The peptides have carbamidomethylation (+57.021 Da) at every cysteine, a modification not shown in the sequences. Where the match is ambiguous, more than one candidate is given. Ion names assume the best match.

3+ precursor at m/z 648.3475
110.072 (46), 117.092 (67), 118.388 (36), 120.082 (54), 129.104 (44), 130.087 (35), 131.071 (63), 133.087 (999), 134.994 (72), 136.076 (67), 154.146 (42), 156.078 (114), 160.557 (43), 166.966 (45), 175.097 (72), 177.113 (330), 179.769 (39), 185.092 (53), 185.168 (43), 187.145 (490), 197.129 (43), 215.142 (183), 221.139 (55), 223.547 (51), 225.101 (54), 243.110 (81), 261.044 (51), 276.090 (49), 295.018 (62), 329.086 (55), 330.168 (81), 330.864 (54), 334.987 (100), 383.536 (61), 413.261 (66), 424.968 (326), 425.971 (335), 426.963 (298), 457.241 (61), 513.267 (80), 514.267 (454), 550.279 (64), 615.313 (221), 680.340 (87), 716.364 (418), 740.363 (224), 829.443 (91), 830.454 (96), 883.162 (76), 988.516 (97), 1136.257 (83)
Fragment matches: 156.078: y1 +H | 243.110: y2 +S | 457.241: y4 +TI | 514.267: y5 +G | 615.313: y6 +T | 716.364: y7 +T | 829.443: y8 +I | 215.142: b2 +TI | 330.168: b3 +D | 225.101: y2-H2O | 197.129: b2-H2O | 740.363: b6-H2O | 187.145: a2 | 110.072: H immonium
Call: TIDLEWVVSAITTGTISH
Match probability: 99%
Calculated monoisotopic mass: 1942.0048 Da
Matched intensity: 38%
Protein match: CMP-N-acetylneuraminate-beta-galactosamide-alpha-2,3-sialyltransferase 1 (ST3GAL1, Q11201)
Position in protein: 211-228
Observed mass: 1942.021 Da
Order taken from the database: T1-I2, L4-A10, T15-I16

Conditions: The biological source of the sample is Homo sapiens. Fragmentation technique: HCD.